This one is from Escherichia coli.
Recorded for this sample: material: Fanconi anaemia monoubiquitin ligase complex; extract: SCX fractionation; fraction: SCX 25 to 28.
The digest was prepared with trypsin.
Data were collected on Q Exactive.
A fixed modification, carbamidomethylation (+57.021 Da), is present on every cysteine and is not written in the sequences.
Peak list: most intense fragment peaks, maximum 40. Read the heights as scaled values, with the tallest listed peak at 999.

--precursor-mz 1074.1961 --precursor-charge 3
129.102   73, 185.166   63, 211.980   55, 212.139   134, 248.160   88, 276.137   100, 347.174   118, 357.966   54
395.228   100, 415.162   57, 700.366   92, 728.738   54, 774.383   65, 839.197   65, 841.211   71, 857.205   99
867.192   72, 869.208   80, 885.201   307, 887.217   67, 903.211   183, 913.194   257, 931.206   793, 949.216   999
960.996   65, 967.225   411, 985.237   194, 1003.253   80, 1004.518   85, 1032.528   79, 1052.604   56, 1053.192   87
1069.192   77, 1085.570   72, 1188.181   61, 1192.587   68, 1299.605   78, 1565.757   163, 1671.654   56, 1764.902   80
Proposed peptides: {"M[Oxidation]KAQYSIAGM[Oxidation]TSGVVVGTDHAAEAITGFFTK": "60%"}
Measured neutral mass: 3219.566 Da
Interpreted peaks: 129.102 is y1-H2O+; 212.139 is b2-CH4SO+; 248.160 is y2+; 276.137 is b2+; 347.174 is b3+; 395.228 is y3+; 700.366 is y6+; 774.383 is y15-H2O++; 1565.757 is y15+